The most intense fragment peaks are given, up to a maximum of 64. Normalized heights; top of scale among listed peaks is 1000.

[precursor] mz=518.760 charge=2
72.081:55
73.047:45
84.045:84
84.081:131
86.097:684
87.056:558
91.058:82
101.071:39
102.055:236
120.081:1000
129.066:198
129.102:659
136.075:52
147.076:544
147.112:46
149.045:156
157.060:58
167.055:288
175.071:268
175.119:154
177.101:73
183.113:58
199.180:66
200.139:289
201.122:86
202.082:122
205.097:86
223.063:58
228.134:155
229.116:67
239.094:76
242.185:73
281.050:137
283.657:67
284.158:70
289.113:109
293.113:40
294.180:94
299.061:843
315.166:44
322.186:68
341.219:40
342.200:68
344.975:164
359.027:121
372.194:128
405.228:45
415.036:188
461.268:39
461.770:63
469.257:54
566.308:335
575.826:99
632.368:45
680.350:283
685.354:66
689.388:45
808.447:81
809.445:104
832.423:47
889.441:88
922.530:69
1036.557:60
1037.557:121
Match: FGFYEVFK (confidence 0.99)
Modifications: none | Elemental formula: C54H69N9O12 | Calculated mass: 1035.5066 Da | Explained intensity: 26% | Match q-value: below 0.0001 | Observed mass: 1035.505 Da | Stretches of unproven order: Y4-V6
Peaks accounted for:
120.081,F immonium
129.102,y(1)-H2O
102.055,E immonium
84.081,K-NH3 immonium
294.180,y(2)
889.441,y(7)
205.097,b(2)
84.045,E-H2O immonium
177.101,a(2)
685.354,y(5)
72.081,V immonium
136.075,Y immonium
832.423,y(6)
147.112,y(1)
Looks chimeric with: SSNLLDLKNPFFR/3 at m/z 517.62, with b(2) 175.071, y(1) 175.119, b(3) 289.113, y(2) 322.186, y(3) 469.257, y(4) 566.308, y(5) 680.350, y(6) 808.447, y(8) 1036.557

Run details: Organism of origin: Homo sapiens. Experimental condition: strain: HEK293; material: cell lysate; extract: GFP-Trap affinity pull-down. The sample was digested using trypsin. Run on Q Exactive HF-X, fragmented with HCD.